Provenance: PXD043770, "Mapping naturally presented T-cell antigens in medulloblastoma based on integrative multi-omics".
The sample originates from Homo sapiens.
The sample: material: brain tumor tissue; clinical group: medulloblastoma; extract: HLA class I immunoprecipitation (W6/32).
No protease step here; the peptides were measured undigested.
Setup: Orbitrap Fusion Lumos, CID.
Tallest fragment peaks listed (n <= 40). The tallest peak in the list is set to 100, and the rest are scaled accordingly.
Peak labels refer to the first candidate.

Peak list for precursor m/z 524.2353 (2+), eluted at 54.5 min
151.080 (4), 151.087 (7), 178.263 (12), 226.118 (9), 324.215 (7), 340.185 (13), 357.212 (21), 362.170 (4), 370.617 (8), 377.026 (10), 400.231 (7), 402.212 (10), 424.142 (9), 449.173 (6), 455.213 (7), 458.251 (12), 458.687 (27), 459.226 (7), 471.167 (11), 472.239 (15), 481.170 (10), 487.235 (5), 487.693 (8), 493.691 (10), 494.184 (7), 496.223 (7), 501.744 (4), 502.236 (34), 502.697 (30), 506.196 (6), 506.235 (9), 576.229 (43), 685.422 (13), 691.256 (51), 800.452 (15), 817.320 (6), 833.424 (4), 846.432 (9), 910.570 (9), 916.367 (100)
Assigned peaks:
  357.21 y3
  472.24 y4
  576.23 b5
  691.26 b6
  916.37 b8
  340.19 y3-NH3
  455.21 y4-NH3
  226.12 PQ internal
Peptide matches:
1. YPDAEDPQL	90%
PTMs: none; Formula: C46H66N10O18; Precursor mass error: +0.4 ppm; Bonds covered: 3 of 8; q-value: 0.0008; Measured neutral mass: 1046.456 Da; Residues whose order the peaks leave open: Y1-E5, P7-Q8
Probably co-isolated: VFDPVQKTL, 2+, precursor 523.80. Ions: b3 362.17, b4 459.23, y6 685.42, y7 800.45